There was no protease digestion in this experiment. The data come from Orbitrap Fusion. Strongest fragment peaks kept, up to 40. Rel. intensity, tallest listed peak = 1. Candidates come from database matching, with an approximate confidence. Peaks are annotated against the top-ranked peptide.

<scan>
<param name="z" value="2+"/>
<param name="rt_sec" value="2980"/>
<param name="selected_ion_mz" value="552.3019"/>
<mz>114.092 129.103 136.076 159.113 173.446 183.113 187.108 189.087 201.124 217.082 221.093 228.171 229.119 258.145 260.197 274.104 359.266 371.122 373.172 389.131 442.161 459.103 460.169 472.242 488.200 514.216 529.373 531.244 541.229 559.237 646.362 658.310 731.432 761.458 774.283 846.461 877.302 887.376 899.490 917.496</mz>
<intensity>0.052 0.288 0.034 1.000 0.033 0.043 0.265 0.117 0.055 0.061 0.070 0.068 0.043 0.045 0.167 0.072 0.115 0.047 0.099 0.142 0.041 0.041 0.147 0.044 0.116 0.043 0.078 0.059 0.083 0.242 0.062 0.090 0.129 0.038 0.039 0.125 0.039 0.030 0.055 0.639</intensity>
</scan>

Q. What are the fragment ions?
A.
- 260.197: y2
- 359.266: y3
- 529.373: y5
- 731.432: y7
- 846.461: y8
- 917.496: y9
- 187.108: b2
- 258.145: b3
- 373.172: b4
- 114.092: y1-H2O
- 899.490: y9-H2O
- 159.113: a2
- 228.171: int VK
- 274.104: int ADS
- 389.131: int ADSD

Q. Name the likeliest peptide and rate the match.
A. SVADSDAVVKL
Posterior probability: 0.99

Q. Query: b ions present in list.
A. b2, b3 and b4.

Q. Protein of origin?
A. Galectin-related protein (LGALSL, Q3ZCW2), residues 4 to 14.

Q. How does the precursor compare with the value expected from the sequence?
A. +2.0 ppm, based on a calculated m/z of 552.3008.

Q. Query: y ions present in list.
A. y2, y3, y5, y7, y8 and y9.